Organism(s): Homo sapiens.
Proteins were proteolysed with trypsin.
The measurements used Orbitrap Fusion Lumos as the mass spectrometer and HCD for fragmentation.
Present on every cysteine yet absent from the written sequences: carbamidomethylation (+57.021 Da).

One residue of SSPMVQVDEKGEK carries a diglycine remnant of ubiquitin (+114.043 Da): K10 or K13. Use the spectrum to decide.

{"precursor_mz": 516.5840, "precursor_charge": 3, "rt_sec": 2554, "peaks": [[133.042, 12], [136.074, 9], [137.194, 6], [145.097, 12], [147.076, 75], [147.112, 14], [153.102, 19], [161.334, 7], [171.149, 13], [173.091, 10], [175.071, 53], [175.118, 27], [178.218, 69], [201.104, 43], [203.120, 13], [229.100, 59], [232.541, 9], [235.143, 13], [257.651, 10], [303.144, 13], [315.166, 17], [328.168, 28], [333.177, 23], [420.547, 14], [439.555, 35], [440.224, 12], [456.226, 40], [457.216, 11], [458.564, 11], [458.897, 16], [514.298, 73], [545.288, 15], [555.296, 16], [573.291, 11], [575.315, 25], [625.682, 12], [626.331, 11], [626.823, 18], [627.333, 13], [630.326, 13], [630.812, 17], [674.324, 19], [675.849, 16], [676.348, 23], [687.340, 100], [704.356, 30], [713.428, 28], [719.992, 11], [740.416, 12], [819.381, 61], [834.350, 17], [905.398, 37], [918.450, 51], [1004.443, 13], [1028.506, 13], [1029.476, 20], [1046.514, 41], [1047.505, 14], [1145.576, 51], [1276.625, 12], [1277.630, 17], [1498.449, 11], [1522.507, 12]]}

y1 at 147.112 and y3 at 333.177 can be explained by K10 but not by K13. Site assignment: K10 (SSPMVQVDEK[GG]GEK).

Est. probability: 99%
Fragment matches: {"687.340": "y11 2+", "147.076": "a2", "819.381": "y6", "175.071": "b2", "1145.576": "y9", "918.450": "y7", "1046.514": "y8", "456.226": "int(PMVQ)", "704.356": "y5", "328.168": "int(PMV)", "575.315": "y4", "333.177": "y3", "1029.476": "y8-NH3", "1277.630": "y10 M+1", "315.166": "y3-H2O", "458.897": "y11 3+ M+1", "555.296": "int(PMVQV)", "147.112": "y1", "1028.506": "y8-H2O", "1276.625": "y10", "573.291": "y9 2+", "458.564": "y11 3+"}